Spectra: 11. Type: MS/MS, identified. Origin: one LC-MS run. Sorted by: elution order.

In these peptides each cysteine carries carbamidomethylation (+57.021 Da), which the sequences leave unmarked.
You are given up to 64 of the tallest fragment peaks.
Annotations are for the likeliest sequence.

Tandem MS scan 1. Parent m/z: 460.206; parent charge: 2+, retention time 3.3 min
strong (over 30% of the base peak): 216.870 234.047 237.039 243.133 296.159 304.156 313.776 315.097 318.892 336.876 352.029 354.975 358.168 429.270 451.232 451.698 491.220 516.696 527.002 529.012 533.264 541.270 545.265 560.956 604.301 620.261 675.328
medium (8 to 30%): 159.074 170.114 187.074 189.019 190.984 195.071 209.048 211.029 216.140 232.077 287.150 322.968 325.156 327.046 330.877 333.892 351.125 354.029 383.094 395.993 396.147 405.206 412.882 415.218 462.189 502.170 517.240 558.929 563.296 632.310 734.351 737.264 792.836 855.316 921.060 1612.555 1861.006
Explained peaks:
y4 491.220
y5 +E 620.261
b2 +AD 187.074
y6-H2O++ 358.168
a2 159.074
precursor-NH3++ 451.698
Peptide candidates: {"ADLEDSNR": "90%"}
Mods: none
Theoretical neutral mass: 918.4043 Da
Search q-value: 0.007

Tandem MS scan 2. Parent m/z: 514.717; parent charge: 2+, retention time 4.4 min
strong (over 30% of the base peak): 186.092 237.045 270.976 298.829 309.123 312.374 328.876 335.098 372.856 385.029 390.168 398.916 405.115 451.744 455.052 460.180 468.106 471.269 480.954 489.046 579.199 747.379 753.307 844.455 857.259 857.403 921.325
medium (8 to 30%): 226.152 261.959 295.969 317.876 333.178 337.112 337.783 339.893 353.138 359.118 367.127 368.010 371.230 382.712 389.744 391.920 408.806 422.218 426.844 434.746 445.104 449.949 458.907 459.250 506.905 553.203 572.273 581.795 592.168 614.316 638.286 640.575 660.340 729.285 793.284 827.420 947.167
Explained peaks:
y3 +DAK 333.178
y6 +SM[Oxidation]A 638.286
y7 +D 753.307
b4-H2O 460.180
b7-H2O 793.284
Peptide candidates: {"QFDSM[Oxidation]ADAK": "90%"}
Mods: oxidation on M5
Theoretical neutral mass: 1027.4281 Da
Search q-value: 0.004

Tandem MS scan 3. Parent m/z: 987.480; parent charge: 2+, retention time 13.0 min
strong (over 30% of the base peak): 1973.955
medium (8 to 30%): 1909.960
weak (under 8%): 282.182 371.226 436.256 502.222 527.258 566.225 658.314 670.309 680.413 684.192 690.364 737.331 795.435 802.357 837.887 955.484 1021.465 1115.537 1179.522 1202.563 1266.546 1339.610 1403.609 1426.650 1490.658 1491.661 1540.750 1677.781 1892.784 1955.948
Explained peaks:
y4 566.225
y9 1021.465
y11 +GT 1179.522
y12 +S 1266.546
y13 +H 1403.609
y14 +S 1490.658
y15++ +L 802.357
y16++ +A 837.887
b4 371.226
b8 795.435
y6-CH4SO 658.314
y9-H2O++ 502.222
y12-CH4SO 1202.563
y13-CH4SO 1339.610
y14-CH4SO 1426.650
y14-NH3++ 737.331
b3-H2O 282.182
precursor-CH4SO++ 955.484
precursor 1973.955
Peptide candidates: {"VSIALSHSGTGIEGVM[Oxidation]EDR": "90%"}
Mods: oxidation on M16
Theoretical neutral mass: 1972.9524 Da
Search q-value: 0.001

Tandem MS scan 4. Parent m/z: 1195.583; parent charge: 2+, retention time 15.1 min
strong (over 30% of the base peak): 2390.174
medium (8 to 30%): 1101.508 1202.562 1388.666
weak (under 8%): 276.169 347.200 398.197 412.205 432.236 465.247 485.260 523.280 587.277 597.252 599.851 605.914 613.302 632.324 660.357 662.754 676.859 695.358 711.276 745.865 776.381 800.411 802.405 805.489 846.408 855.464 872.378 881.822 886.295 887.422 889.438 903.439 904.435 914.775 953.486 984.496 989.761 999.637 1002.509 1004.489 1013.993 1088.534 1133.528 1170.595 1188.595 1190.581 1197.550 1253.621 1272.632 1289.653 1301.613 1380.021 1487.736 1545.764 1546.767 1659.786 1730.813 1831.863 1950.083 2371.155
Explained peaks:
y2 +TR 276.169
y3 +A 347.200
y8 889.438
y10 +PD 1101.508
y11 +T 1202.562
y12 +V 1301.613
y13 +S 1388.666
y14 +V 1487.736
y16 +DG 1659.786
y17 +A 1730.813
y18 +T 1831.863
b7 660.357
b9 +AD 846.408
b10 +G 903.439
b11 +V 1002.509
b13 +SV 1188.595
b14 +T 1289.653
b11-H2O 984.496
b13-H2O 1170.595
precursor 2390.174
Peptide candidates: {"TTVTGVTADGVSVTPDNEGEIATR": "99%"}
Mods: none
Theoretical neutral mass: 2389.1609 Da
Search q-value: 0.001

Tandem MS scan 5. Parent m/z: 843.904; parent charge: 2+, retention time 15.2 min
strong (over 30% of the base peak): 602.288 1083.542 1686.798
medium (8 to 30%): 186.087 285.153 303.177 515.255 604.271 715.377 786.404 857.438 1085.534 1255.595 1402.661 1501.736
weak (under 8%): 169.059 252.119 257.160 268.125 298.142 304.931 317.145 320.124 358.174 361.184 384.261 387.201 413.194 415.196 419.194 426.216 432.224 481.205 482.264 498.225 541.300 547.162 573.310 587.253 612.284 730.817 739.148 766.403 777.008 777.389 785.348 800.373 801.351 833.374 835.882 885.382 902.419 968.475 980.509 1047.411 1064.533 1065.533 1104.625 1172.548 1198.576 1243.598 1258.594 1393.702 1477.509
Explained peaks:
y2 +QR 303.177
y4 +PD 515.255
y5 +S 602.288
y6 +I 715.377
y7 +A 786.404
y8 +A 857.438
y10 +PE 1083.542
y11 +D 1198.576
y12 +G 1255.595
y13 +F 1402.661
y14 +V 1501.736
b2 +AN 186.087
b3 +V 285.153
b4 +F 432.224
b6 +GD 604.271
b11 1085.534
b12 +S 1172.548
y4-NH3 498.225
y9-H2O 968.475
y10-H2O 1065.533
b2-NH3 169.059
b3-NH3 268.125
b4-NH3 415.196
b6-NH3 587.253
a3 257.160
precursor 1686.798
internal-PEA 298.142
internal-FGD 320.124
internal-NVF 361.184
internal-VFGD 419.194
internal-PEAAI 482.264
Peptide candidates: {"ANVFGDPEAAISPDQR": "99%"}
Mods: none
Theoretical neutral mass: 1685.8009 Da
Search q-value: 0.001

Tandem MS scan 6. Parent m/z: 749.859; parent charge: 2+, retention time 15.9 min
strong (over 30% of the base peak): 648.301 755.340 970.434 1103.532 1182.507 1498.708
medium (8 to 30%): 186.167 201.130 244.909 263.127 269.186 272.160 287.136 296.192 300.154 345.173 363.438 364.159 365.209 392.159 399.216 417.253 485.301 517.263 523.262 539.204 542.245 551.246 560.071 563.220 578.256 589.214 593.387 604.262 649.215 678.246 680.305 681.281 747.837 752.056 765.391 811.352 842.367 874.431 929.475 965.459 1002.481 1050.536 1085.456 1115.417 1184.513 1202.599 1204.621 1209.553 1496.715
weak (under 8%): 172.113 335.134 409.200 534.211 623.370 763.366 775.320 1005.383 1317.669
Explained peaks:
y3 +ELR 417.253
y6 +QGY 765.391
y8 +AE 965.459
b3 +TAV 272.160
y10-H2O 1209.553
precursor 1498.708
Peptide candidates: {"TAVDFAEQGYELR": "90%"}
Mods: none
Theoretical neutral mass: 1497.7100 Da
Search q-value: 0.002
Apparently also in the isolation window: ISIPDGASGFGTMDK (2+, m/z 748.36): y5 551.246, y7 755.340, y8 842.367, y10 970.434, y11 1085.456, b12 1103.532, y12 1182.507

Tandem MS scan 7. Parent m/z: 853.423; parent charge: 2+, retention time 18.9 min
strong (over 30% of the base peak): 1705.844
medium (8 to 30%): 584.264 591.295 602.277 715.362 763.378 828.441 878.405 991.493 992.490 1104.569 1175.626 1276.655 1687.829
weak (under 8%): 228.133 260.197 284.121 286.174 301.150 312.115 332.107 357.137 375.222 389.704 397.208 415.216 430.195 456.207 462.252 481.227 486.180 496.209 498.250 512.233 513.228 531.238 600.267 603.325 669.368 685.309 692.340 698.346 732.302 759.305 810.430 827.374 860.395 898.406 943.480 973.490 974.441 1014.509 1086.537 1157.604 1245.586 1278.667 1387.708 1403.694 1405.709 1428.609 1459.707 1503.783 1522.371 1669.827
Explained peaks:
y2 +LK 260.197
y3 +D 375.222
y4 +S 462.252
y5 +E 591.295
y6 +T 692.340
y7 +A 763.378
y8 +D 878.405
y9 +L 991.493
y10 +L 1104.569
y11 +A 1175.626
y12 +T 1276.655
y14 +VQ 1503.783
b4 430.195
b5 +T 531.238
b6 +A 602.277
b7 +L 715.362
b8 +L 828.441
b9 +D 943.480
b10 +A 1014.509
y8-H2O 860.395
y9-H2O 973.490
y11-H2O 1157.604
y13-NH3 1387.708
b3-H2O 284.121
b5-H2O 513.228
b6-H2O 584.264
b7-NH3 698.346
b8-H2O 810.430
precursor 1705.844
internal-VQ 228.133
internal-TAL 286.174
internal-QTA 301.150
internal-ESD 332.107
Peptide candidates: {"SDVQTALLDATESDLK": "99%"}
Mods: none
Theoretical neutral mass: 1704.8418 Da
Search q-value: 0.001

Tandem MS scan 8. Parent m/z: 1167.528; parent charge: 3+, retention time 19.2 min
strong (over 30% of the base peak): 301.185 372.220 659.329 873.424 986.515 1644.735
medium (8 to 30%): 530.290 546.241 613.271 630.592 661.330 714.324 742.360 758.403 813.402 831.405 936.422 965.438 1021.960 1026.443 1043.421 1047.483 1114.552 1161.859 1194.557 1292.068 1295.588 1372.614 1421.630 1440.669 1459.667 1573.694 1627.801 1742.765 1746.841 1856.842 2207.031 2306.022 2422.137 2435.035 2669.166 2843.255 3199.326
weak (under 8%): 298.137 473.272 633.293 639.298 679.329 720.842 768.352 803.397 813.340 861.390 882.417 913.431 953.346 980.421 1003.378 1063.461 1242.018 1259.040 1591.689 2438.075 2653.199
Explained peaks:
y3 +PGK 301.185
y4 +A 372.220
y5 +T 473.272
y6 +G 530.290
y8 +VE 758.403
y9 +D 873.424
y10 +I 986.515
y11 +Q 1114.552
y15 1573.694
y16 +A 1644.735
y18++ +QV 936.422
y20++ +NG 1021.960
y24++ 1292.068
y27++ +TAS 1421.630
b5 546.241
b6 +L 659.329
b8 +TA 831.405
b11 +SFE 1194.557
b12 +T 1295.588
b17 1856.842
y14-H2O++ 720.842
y25-NH3 2653.199
b3-H2O 298.137
b7-H2O 742.360
b8-H2O 813.402
b10-H2O 1047.483
b13-H2O 1440.669
precursor-NH3+++ 1161.859
Peptide candidates: {"VTDTELTASFETYNGQVADDDNQIDVEGTAPGK": "99%"}
Mods: none
Theoretical neutral mass: 3499.5751 Da
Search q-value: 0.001

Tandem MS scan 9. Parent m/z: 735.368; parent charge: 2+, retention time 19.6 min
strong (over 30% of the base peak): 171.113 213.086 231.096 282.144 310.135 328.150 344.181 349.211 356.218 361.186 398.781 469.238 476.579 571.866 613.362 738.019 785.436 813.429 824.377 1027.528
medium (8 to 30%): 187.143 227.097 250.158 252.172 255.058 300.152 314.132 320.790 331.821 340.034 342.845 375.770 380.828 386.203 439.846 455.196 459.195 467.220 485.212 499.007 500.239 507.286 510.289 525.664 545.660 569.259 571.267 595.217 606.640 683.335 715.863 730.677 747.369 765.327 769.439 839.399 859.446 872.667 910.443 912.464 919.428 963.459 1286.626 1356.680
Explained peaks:
b2 +TE 231.096
b3 +L 344.181
b8 813.429
b10 +DV 1027.528
y3-H2O 328.150
b2-H2O 213.086
b5-H2O 510.289
b9-H2O 910.443
a8 785.436
internal-ELI 356.218
Peptide candidates: {"TELIAGDIDVPTEP": "90%"}
Mods: none
Theoretical neutral mass: 1468.7297 Da
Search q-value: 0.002

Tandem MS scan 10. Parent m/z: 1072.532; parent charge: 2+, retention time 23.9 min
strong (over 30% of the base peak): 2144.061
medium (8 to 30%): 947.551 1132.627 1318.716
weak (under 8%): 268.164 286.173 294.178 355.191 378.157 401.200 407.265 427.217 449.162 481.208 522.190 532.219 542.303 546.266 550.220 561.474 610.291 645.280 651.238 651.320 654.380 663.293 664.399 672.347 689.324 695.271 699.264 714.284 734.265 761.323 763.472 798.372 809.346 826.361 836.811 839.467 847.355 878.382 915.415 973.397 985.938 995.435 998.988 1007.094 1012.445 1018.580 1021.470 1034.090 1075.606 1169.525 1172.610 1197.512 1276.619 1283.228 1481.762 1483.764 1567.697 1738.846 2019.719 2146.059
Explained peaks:
y2 +FK 294.178
y3 +I 407.265
y6 +SAV 664.399
y7 +V 763.472
y9 +PS 947.551
y10 +A 1018.580
y11 +G 1075.606
y12 +G 1132.627
y13 +W 1318.716
y14 +Y 1481.762
b3 +LTA 286.173
b6 +FDD 663.293
b7 +Y 826.361
b8 +W 1012.445
b11 +GGA 1197.512
b15 1567.697
b3-H2O 268.164
b6-H2O 645.280
a11 1169.525
precursor 2144.061
internal-AFDD 449.162
Peptide candidates: {"LTAFDDYWGGAPSVSAVIFK": "99%"}
Mods: none
Theoretical neutral mass: 2143.0626 Da
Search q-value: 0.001

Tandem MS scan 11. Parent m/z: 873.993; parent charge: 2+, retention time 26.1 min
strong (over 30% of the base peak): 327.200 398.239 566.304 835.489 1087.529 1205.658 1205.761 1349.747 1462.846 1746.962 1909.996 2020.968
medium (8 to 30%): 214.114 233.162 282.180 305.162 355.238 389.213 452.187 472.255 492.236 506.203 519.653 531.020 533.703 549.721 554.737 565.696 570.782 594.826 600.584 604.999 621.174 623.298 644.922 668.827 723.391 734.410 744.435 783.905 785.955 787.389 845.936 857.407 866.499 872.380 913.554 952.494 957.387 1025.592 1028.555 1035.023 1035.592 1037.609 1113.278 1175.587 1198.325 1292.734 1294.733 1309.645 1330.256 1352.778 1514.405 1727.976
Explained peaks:
y4 566.304
y7 +LGV 835.489
y9 +TV 1035.592
y12 +SGL 1292.734
y13 +G 1349.747
y14 +L 1462.846
b3 +AAA 214.114
b5 +AL 398.239
b12 1025.592
y2-NH3 305.162
b15-H2O 1294.733
internal-AAAL 327.200
Peptide candidates: {"AAAALGSGLTVLGVMLFR": "90%"}
Mods: none
Theoretical neutral mass: 1745.9862 Da
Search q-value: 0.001

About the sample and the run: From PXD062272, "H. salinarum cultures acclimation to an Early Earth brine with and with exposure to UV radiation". Sample origin: Halobacterium salinarum NRC-1. Cell envelopes isolated by ultracentrifugation and sucrose gradient; proteins isolated by methanol/chloroform/water extraction, then reduced, alkylated, trypsin-digested and C18-desalted; reversed-phase UHPLC on ESI-Q-TOF (maXis II), positive mode, data-dependent MS/MS. Recorded for this sample: strain: NRC-1; material: cell envelope extract; extract: cell envelope proteins, tryptic digest. The enzyme used for digestion was trypsin. Acquired on maXis.